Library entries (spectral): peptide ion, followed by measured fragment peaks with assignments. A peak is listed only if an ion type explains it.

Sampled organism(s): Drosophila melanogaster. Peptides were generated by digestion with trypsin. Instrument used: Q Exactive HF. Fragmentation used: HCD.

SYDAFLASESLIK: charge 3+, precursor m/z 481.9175
860.510=12 <y8>; 842.495=10 <y8-H2O>; 747.426=83 <y7>; 729.417=21 <y7-H2O>; 697.322=7 <b6>; 679.309=6 <b6-H2O>; 676.390=88 <y6>; 589.356=20 <y5>;
584.237=25 <b5>; 571.349=5 <y5-H2O>; 566.228=15 <b5-H2O>; 556.240=17 <a5>; 460.313=41 <y4>; 447.226=9 <internal DAFL>; 437.167=35 <b4>; 419.158=13 <b4-H2O>;
417.199=15 <internal SESL>; 373.282=10 <y3>; 366.131=50 <b3>; 350.137=5 <internal YDA>; 334.141=17 <internal DAF>; 304.114=10 <internal SES>; 286.104=11 <internal SES-H2O>; 279.097=6 <internal YD>;
260.197=28 <y2>; 251.103=17 <b2>; 223.108=65 <a2>; 219.113=8 <internal AF>; 217.083=7 <internal SE>; 201.124=100 <internal SL>; 189.088=5 <internal SE-CO>; 187.072=6 <internal DA>;
183.113=8 <internal SL-H2O>; 173.128=9 <internal SL-CO>; 159.076=12 <internal AS>; 147.113=24 <y1>; 136.076=17 <immonium Y>; 130.086=10 <y1-NH3>; 129.102=16 <y1-H2O>; 120.081=53 <immonium F>
P(correct): 0.99

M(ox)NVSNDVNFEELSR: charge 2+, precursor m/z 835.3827
1522.725=3 <y13>; 1408.671=19 <y12>; 1309.604=100 <y11>; 1292.572=12 <y11-NH3>; 1291.601=4 <y11-H2O>; 1222.571=28 <y10>; 1205.543=3 <y10-NH3>; 1108.531=22 <y9>;
1091.510=2 <y9-NH3>; 993.502=27 <y8>; 894.433=33 <y7>; 826.866=2 <p-NH3++>; 780.387=13 <y6>; 763.371=2 <y6-NH3>; 677.257=2 <b6>; 633.324=8 <y5>;
504.278=11 <y4>; 448.188=4 <b4>; 431.162=3 <b4-NH3>; 430.177=2 <b4-H2O>; 375.234=8 <y3>; 361.154=44 <b3>; 344.129=4 <b3-NH3>; 343.145=3 <b3-H2O>;
333.161=5 <a3>; 317.110=2 <internal SND>; 297.156=13 <b3-CH4SO>; 262.149=8 <y2>; 262.119=2 <internal NF>; 262.086=38 <b2>; 245.059=5 <b2-NH3>; 234.123=1 <internal NF-CO>;
198.088=6 <b2-CH4SO>; 175.119=4 <y1>
P(correct): 0.99

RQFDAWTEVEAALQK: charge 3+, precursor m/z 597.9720
1133.535=11 <b9>; 1034.483=66 <b8>; 988.529=29 <y9>; 905.436=20 <b7>; 823.409=15 <b14++>; 804.377=80 <b6>; 759.376=10 <b13++>; 659.374=90 <y6>;
618.299=100 <b5>; 601.282=11 <b5-NH3>; 547.261=66 <b4>; 530.330=44 <y5>; 508.735=14 <b8-H2O++>; 459.294=29 <y4>; 388.256=21 <y3>; 330.166=10 <internal TEV>;
275.173=22 <y2>; 272.126=10 <internal EAA>; 258.145=18 <y2-NH3>; 257.161=13 <y2-H2O>; 242.151=13 <internal LQ>; 231.098=27 <internal TE>; 229.118=12 <internal EV>; 203.103=10 <internal TE-CO>;
201.124=21 <internal EV-CO>; 187.071=10 <internal DA>; 185.130=8 <internal AL>; 159.091=49 <immonium W>; 147.114=21 <y1>; 130.086=16 <y1-NH3>; 129.103=18 <y1-H2O>
P(correct): 0.99

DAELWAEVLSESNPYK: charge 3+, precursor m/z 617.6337
1236.596=9 <y11>; 1036.534=9 <y9>; 937.466=44 <y8>; 919.460=4 <y8-H2O>; 914.422=9 <b8>; 824.378=100 <y7>; 815.355=20 <b7>; 806.365=7 <y7-H2O>;
737.350=26 <y6>; 719.341=7 <y6-H2O>; 686.314=14 <b6>; 615.276=13 <b5>; 608.304=24 <y5>; 587.283=5 <a5>; 500.248=7 <internal AELW>; 429.201=14 <b4>;
407.229=36 <y3>; 387.167=11 <internal WAE>; 316.112=29 <b3>; 217.082=8 <internal SE>; 201.124=8 <internal LS>; 201.087=8 <internal AE>; 189.087=6 <internal SE-CO>; 187.072=20 <b2>;
183.113=4 <internal LS-H2O>; 173.128=4 <internal LS-CO>; 173.092=4 <internal AE-CO>; 159.092=12 <immonium W>; 159.076=25 <a2>; 147.113=7 <y1>; 136.076=14 <immonium Y>; 130.086=4 <y1-NH3>;
129.102=9 <y1-H2O>
P(correct): 0.99